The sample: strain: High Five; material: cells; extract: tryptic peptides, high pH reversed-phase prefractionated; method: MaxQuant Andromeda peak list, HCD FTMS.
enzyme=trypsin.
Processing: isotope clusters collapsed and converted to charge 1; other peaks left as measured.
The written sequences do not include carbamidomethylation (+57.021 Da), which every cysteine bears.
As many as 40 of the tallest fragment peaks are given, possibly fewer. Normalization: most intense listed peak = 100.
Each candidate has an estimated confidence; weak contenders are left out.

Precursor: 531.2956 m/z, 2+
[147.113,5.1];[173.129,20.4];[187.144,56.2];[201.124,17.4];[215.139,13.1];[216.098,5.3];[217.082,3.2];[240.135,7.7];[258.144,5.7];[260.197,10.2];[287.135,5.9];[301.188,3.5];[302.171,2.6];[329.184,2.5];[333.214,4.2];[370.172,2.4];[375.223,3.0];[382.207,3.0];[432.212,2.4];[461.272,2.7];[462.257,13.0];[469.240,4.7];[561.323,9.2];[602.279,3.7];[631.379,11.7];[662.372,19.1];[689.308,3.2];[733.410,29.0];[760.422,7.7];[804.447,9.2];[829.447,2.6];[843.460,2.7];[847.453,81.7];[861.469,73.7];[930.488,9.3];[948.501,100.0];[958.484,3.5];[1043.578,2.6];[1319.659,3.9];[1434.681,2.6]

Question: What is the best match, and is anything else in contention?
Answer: ISGAATVSDLK
ID confidence: confident, 99%

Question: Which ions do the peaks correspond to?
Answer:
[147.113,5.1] y1;[173.129,20.4] a2;[187.144,56.2] ?;[201.124,17.4] b2;[215.139,13.1] ?;[216.098,5.3] int(SGA);[217.082,3.2] ?;[240.135,7.7] b3-H2O;[258.144,5.7] b3;[260.197,10.2] y2;[287.135,5.9] int(SGAA);[301.188,3.5] a4;[302.171,2.6] ?;[329.184,2.5] b4;[333.214,4.2] ?;[370.172,2.4] ?;[375.223,3.0] y3;[382.207,3.0] b5-H2O;[432.212,2.4] ?;[461.272,2.7] ?;[462.257,13.0] y4;[469.240,4.7] ?;[561.323,9.2] y5;[602.279,3.7] ?;[631.379,11.7] ?;[662.372,19.1] y6;[689.308,3.2] ?;[733.410,29.0] y7;[760.422,7.7] ?;[804.447,9.2] y8;[829.447,2.6] ?;[843.460,2.7] y9-H2O;[847.453,81.7] ?;[861.469,73.7] y9;[930.488,9.3] y10-H2O;[948.501,100.0] y10;[958.484,3.5] ?;[1043.578,2.6] ?;[1319.659,3.9] ?;[1434.681,2.6] ?

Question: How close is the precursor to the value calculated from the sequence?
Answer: Since the calculated m/z is 531.2955, the error works out to +0.2 ppm.